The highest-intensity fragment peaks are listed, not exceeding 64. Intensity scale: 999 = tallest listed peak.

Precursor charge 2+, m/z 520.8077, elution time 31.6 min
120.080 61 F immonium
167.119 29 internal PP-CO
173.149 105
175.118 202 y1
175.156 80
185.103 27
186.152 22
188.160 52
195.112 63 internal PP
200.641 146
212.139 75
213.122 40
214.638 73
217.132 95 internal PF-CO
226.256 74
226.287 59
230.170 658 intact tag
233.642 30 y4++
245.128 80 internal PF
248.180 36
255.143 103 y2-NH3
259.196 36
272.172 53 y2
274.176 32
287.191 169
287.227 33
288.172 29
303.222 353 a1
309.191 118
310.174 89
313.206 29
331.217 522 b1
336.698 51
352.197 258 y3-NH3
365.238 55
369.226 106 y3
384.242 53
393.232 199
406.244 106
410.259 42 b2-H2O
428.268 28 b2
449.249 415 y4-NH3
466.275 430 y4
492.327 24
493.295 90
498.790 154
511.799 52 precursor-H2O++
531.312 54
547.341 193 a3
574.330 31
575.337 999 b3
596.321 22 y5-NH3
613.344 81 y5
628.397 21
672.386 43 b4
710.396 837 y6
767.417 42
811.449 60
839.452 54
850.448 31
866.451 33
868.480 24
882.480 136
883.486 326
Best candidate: (+229.16)-TPFPPPR
Match probability: 99%
Modified residues: a TMT 6/10/11-plex tag on the N-terminus
Backbone bonds with an ion: 6 of 6

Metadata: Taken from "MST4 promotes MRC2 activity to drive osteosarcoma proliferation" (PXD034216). Organism(s): Homo sapiens. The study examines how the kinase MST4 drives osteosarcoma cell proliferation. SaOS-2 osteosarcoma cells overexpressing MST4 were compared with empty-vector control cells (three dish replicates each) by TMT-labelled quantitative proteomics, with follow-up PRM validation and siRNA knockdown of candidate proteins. Recorded for this sample: strain: SaOS-2; material: osteosarcoma cells; tmt mix: MST4 overexpression and empty vector control, three replicates each. Protease used: trypsin. Mass spectrometer: Orbitrap Fusion. Fragmentation method: HCD.